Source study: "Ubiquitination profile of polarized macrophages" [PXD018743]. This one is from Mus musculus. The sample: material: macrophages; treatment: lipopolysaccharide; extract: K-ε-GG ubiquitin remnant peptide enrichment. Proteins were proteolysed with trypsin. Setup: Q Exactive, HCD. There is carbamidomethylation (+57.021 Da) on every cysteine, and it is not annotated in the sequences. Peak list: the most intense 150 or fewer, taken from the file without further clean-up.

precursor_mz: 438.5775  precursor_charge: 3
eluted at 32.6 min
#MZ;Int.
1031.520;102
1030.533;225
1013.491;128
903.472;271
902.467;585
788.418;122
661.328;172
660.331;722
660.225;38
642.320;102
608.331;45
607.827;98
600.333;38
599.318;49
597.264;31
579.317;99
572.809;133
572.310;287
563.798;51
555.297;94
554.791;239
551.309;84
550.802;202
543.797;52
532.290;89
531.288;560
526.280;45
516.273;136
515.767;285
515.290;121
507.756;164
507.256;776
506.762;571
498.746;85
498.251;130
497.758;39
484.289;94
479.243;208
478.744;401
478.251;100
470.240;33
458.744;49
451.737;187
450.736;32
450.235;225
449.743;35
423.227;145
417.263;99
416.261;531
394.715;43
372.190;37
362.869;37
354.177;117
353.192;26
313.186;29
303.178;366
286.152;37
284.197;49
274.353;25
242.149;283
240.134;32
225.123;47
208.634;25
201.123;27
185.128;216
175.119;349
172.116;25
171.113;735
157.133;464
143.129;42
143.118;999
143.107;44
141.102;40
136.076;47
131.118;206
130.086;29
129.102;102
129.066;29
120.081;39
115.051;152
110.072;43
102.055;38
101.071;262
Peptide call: VAIQK[GG]EDLQR
Confidence in the match: 99%
Other candidates: none found
Mods: a diglycine remnant of ubiquitin on K5
Calculated monoisotopic mass: 1312.7099 Da
Error: +0.6 ppm
Share of listed intensity explained: 74%
Bond coverage: 9 of 9
Organism: Mus musculus
Order taken from the database: none
Marked peaks: 101.071 is imm Q; 102.055 is imm E; 143.118 is a2; 157.133 is internal-AI-CO; 171.113 is b2; 172.116 is b2 isotope; 175.119 is y1; 185.128 is internal-AI; 208.634 is y3++; 242.149 is internal-IQ; 284.197 is b3; 286.152 is y2-NH3; 303.178 is y2; 313.186 is internal-AIQ; 354.177 is internal-K[GG]E-H2O; 372.190 is internal-K[GG]E; 416.261 is y3; 417.263 is y3 isotope; 451.737 is y6++; 484.289 is internal-IQK[GG]; 497.758 is b8-NH3++; 506.762 is y7-H2O++; 507.256 is y7-NH3++; 507.756 is y7-NH3++ isotope; 515.767 is y7++; 516.273 is y7++ isotope; 531.288 is y4; 532.290 is y4 isotope; 563.798 is y8-NH3++; 572.310 is y8++; 572.809 is y8++ isotope; 599.318 is y9-NH3++; 607.827 is y9++; 608.331 is y9++ isotope; 642.320 is y5-H2O; 660.331 is y5; 661.328 is y5 isotope; 902.467 is y6; 903.472 is y6 isotope; 1013.491 is y7-NH3; 1030.533 is y7